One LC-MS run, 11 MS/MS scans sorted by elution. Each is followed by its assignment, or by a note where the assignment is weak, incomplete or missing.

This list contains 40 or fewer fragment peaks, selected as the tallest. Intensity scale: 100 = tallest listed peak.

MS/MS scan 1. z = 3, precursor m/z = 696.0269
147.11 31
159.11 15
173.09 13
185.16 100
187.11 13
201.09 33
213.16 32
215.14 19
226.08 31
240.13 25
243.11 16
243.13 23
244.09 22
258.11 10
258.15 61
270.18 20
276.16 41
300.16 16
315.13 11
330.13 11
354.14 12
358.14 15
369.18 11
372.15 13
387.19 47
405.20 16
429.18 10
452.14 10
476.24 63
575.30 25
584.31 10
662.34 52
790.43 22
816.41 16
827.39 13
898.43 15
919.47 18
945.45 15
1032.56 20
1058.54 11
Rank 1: unknown

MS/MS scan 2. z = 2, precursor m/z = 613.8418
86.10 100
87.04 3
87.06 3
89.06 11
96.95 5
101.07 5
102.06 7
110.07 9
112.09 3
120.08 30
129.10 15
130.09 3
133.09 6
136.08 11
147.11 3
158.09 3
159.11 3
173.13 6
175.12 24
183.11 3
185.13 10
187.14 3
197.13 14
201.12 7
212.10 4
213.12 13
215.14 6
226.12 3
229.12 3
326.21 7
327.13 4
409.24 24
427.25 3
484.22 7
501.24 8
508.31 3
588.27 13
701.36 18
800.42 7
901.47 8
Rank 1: [Formyl]-AILTVLSPNDR
Match confidence: 0.85
Bond coverage: 7 of 10
Matched peaks: 86.10 imm(L/I); 87.06 imm(N); 112.09 imm(R-NH3); 158.09 y1-NH3; 173.13 internal-TV-CO; 175.12 y1; 183.11 internal-TV-H2O; 185.13 a2; 187.14 internal-LT-CO; 197.13 internal-LT-H2O; 201.12 internal-TV; 212.10 internal-PN; 213.12 b2; 215.14 internal-LT; 326.21 b3; 327.13 internal-PND; 409.24 b4-H2O; 427.25 b4; 484.22 y4-NH3; 501.24 y4; 508.31 b5-H2O; 588.27 y5; 701.36 y6; 800.42 y7; 901.47 y8

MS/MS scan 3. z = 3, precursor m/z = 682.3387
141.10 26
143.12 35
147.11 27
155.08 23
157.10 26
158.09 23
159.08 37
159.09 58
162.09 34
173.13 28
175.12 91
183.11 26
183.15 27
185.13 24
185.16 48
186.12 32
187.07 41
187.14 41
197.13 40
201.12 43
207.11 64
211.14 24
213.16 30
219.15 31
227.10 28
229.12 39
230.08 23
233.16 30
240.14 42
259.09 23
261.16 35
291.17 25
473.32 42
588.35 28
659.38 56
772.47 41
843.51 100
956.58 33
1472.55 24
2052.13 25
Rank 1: FSGEEYDNFLALADK[Carbamidomethyl]LR
Match confidence: 0.40
Matched peaks: 158.09 y1-NH3; 175.12 y1; 207.11 a2; 473.32 y3; 588.35 y4; 659.38 y5; 772.47 y6; 843.51 y7; 956.58 y8

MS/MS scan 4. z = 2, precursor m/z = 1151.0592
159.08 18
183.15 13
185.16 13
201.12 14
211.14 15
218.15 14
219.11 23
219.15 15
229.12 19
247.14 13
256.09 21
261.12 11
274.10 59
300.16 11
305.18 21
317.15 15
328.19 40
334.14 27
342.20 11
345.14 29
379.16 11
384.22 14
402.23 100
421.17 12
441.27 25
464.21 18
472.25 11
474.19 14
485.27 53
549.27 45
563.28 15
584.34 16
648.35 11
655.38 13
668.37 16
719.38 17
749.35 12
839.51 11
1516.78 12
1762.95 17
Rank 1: ASDAFVELADASGYALAVM[Oxidation]PSAK selected as M+1
Match confidence: 0.90
Bond coverage: 9 of 22
Matched peaks: 159.08 b2; 201.12 y2-NH3; 218.15 y2; 219.11 internal-AF; 219.15 internal-FV-CO; 229.12 internal-VE; 247.14 internal-FV; 256.09 b3-H2O; 274.10 b3; 300.16 internal-LAD; 305.18 y3; 317.15 a4; 334.14 internal-DAF; 342.20 internal-VEL; 345.14 b4; 379.16 internal-ASGY; 384.22 y4-H2O; 402.23 y4; 421.17 internal-SDAF; 474.19 b5-H2O; 485.27 y5-CH4SO; 549.27 y5; 584.34 y6-CH4SO; 648.35 y6; 655.38 y7-CH4SO; 719.38 y7

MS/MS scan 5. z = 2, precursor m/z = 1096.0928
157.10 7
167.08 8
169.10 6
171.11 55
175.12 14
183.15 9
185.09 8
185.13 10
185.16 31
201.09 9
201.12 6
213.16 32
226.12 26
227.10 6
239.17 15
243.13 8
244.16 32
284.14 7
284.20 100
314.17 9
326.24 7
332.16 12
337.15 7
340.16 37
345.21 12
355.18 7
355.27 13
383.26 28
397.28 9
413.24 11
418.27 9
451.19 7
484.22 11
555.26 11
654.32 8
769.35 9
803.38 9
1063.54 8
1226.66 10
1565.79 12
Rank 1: AVLVLEPQNPWAEAVDITPK selected as M+1
Match confidence: 0.80
Matched peaks: 171.11 b2; 244.16 y2; 284.20 b3; 326.24 internal-LVL; 340.16 internal-PQN; 345.21 y3; 355.18 internal-PWA; 355.27 a4; 383.26 b4; 484.22 internal-PWAE; 555.26 internal-PWAEA; 654.32 internal-PWAEAV; 1565.79 y14

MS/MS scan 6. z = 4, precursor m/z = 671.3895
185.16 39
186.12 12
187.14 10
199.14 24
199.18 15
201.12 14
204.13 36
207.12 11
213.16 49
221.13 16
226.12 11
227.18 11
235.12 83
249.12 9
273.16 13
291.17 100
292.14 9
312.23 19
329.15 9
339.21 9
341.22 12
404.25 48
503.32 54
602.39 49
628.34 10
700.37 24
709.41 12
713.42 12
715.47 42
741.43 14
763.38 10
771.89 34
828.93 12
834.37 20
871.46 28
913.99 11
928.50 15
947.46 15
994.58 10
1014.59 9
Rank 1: AK[Carbamidomethyl]PHTIFLPQHIDADLILVVLSGK
Match confidence: 0.15
Runners-up: AKPH[Carbamidomethyl]TIFLPQHIDADLILVVLSGK (prob. 0.10); AKPHTIFLPQH[Carbamidomethyl]IDADLILVVLSGK (prob. 0.10)
The doubt is over which residue is modified.
Matched peaks for the first candidate: 186.12 y2-H2O; 204.13 y2; 273.16 y3-H2O; 291.17 y3; 312.23 internal-LVV; 404.25 y4; 503.32 y5; 602.39 y6; 709.41 internal-PHTIFL; 715.47 y7; 871.46 b15(2+)

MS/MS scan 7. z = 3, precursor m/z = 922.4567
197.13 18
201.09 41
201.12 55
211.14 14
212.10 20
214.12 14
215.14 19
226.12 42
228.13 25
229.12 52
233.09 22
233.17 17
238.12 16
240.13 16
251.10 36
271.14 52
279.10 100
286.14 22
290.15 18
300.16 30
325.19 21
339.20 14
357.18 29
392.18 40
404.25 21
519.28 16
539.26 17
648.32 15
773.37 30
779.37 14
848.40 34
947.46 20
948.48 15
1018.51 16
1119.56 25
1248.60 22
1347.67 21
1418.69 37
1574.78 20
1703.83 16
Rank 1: YDIVN[Deamidated]GVAEVEGVAVETAVAEEDKEK selected as M+1
Match confidence: 0.55
Runners-up: YDIVNGVAEVEGVAVETAVAEEDKEK selected as M+2 (prob. 0.35)
The extra dalton could be deamidation or an isotope peak.
Matched peaks for the first candidate: 201.09 internal-AE; 201.12 internal-DI-CO; 228.13 internal-GVA; 229.12 internal-DI; 251.10 a2; 279.10 b2; 286.14 internal-VEG; 300.16 internal-VAE; 357.18 internal-GVAE; 392.18 b3; 404.25 y3; 519.28 y4; 648.32 y5; 848.40 y7; 947.46 y8; 1018.51 y9; 1119.56 y10; 1248.60 y11; 1347.67 y12; 1418.69 y13; 1574.78 y15; 1703.83 y16

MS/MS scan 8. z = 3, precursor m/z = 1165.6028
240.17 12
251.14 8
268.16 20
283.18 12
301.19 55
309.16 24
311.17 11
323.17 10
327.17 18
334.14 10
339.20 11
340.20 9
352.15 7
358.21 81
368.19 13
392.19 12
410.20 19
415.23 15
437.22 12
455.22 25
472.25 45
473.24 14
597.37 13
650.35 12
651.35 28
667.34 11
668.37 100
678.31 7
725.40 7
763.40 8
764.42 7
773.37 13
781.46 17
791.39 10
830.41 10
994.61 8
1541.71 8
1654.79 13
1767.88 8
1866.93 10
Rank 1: [Carbamidomethyl]-LPAGTTSYLVNQDDEEDLRLVDLVIPVNGPGK
Match confidence: 0.35
Matched peaks: 240.17 a2; 268.16 b2; 283.18 y3-H2O; 301.19 y3; 311.17 internal-PVN; 327.17 internal-PAGT; 334.14 internal-TSY-H2O; 339.20 b3; 340.20 y4-H2O; 352.15 internal-TSY; 358.21 y4; 368.19 internal-PVNG; 455.22 y5-NH3; 472.25 y5; 651.35 y7-NH3; 667.34 b7-H2O; 668.37 y7; 764.42 y8-NH3; 781.46 y8; 830.41 b8-H2O

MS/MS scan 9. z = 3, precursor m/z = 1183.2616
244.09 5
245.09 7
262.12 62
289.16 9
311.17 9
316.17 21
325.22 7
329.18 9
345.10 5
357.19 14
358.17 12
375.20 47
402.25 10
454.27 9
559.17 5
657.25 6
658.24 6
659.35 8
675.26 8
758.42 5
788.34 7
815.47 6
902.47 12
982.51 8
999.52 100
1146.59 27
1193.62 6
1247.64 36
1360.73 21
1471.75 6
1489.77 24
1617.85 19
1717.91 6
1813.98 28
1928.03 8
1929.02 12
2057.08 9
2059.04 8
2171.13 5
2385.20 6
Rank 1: NFLSGSDDNVISQIENPVKELTFPGSVQEINR selected as M+1
Match confidence: 0.45
Runners-up: NFLSGSDDNVISQIEN[Deamidated]PVKELTFPGSVQEINR (prob. 0.25); NFLSGSDDNVISQ[Deamidated]IENPVKELTFPGSVQEINR (prob. 0.10)
Matched peaks for the first candidate: 244.09 internal-EN; 245.09 b2-NH3; 262.12 b2; 289.16 y2; 311.17 internal-NPV; 325.22 internal-PVK; 329.18 internal-ISQ; 345.10 internal-DDN; 357.19 b3-H2O; 358.17 b3-NH3; 375.20 b3; 402.25 y3; 454.27 internal-PVKE; 659.35 y5; 758.42 y6; 902.47 y8; 982.51 y9-NH3; 999.52 y9; 1146.59 y10; 1247.64 y11; 1360.73 y12; 1471.75 y13-H2O; 1489.77 y13; 1617.85 y14; 1813.98 y16; 1928.03 y17; 1929.02 y17 iso1; 2057.08 y18

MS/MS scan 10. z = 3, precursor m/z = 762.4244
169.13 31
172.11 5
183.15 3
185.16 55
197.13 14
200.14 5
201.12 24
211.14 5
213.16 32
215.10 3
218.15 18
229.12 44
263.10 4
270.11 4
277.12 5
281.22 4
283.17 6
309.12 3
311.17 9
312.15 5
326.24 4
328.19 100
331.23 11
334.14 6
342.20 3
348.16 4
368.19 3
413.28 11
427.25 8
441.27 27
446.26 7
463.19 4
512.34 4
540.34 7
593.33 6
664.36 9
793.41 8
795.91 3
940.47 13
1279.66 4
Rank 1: LVDLVIPVNGPGK[Carbamyl]FEAFDLAK
Match confidence: 0.80
Matched peaks: 169.13 internal-PV-CO; 183.15 internal-IP-CO; 185.16 a2; 197.13 internal-PV; 200.14 y2-H2O; 201.12 y2-NH3; 211.14 internal-IP; 213.16 b2; 215.10 internal-VD; 218.15 y2; 229.12 internal-DL; 263.10 internal-FD; 277.12 internal-FE; 311.17 internal-PVN; 326.24 internal-LVI; 328.19 b3; 331.23 y3; 334.14 internal-AFD; 348.16 internal-FEA; 368.19 internal-PVNG; 413.28 a4; 427.25 internal-VDLV; 441.27 b4; 446.26 y4; 512.34 a5; 540.34 b5; 593.33 y5; 664.36 y6; 793.41 y7; 940.47 y8

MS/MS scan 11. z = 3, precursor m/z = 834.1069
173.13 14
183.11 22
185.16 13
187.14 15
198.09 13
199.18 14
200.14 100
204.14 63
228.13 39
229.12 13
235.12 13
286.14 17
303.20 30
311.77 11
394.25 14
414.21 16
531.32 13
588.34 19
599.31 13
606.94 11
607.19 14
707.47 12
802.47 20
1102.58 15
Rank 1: NIWANNLESSLNTLQTLGDIVGK
Match confidence: 0.90
Bond coverage: 7 of 22
Matched peaks: 200.14 a2; 204.14 y2; 228.13 b2; 229.12 internal-DI; 286.14 internal-LGD; 303.20 y3; 414.21 b3; 531.32 y5; 588.34 y6; 802.47 y8

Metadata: The protease used was trypsin. The technique used to fragment the peptides was HCD.